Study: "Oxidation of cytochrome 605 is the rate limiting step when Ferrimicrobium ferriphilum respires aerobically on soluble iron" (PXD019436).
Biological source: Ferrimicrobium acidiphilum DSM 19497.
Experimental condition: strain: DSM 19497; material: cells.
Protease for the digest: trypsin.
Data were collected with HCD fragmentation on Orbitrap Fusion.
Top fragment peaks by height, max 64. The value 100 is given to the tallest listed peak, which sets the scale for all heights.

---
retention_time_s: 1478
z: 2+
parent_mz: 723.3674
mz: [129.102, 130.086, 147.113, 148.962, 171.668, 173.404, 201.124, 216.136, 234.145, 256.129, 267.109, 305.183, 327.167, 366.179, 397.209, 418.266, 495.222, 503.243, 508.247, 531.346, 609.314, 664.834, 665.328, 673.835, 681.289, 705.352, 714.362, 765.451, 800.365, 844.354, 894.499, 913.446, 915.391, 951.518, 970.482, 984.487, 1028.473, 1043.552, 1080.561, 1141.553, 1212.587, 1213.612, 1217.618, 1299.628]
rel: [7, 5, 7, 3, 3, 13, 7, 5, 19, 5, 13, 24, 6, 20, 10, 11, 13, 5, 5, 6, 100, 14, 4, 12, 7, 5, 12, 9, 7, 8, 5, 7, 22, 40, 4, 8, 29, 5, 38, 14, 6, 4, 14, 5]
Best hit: VEHEGEYALIASK (prob. 0.99)
Modified residues: none
Formula: C64H100N16O22
Theoretical neutral mass: 1444.7198 Da
Error: +0.3 ppm
Explained intensity: 84%
Cleavages seen: 12 of 12
Neutral mass: 1444.720 Da
Explained peaks: 147.113 [y1], 234.145 [y2], 305.183 [y3], 418.266 [y4], 531.346 [y5], 765.451 [y7], 894.499 [y8], 951.518 [y9], 1080.561 [y10], 1217.618 [y11], 609.314 [y11²⁺], 673.835 [y12²⁺], 366.179 [b3], 495.222 [b4], 681.289 [b6], 844.354 [b7], 915.391 [b8], 1028.473 [b9], 1141.553 [b10], 1212.587 [b11], 1299.628 [b12], 129.102 [y1-H2O], 130.086 [y1-NH3], 216.136 [y2-H2O], 664.834 [y12-H2O²⁺], 665.328 [y12-NH3²⁺], 201.124 [a2], 714.362 [p-H2O²⁺], 267.109 [internal EH]